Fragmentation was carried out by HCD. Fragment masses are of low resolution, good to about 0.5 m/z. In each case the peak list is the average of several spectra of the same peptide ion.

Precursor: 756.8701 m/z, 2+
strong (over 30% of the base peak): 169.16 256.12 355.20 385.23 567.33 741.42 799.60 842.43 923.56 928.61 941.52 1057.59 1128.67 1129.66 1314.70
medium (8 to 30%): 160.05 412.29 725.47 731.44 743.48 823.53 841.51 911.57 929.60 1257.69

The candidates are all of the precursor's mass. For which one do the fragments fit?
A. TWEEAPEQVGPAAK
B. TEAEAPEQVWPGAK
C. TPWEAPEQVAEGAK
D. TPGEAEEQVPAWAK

D, which is TPGEAEEQVPAWAK.

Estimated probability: 99%
Interpreted peaks: 256.12 is b3; 385.23 is b4; 567.33 is b6-H2O; 799.60 is y7; 842.43 is b8; 911.57 is y8-NH3; 923.56 is b9-H2O; 928.61 is y8; 929.60 is y8 iso1; 941.52 is b9; 1057.59 is y9; 1128.67 is y10; 1129.66 is y10 iso1; 1257.69 is y11; 1314.70 is y12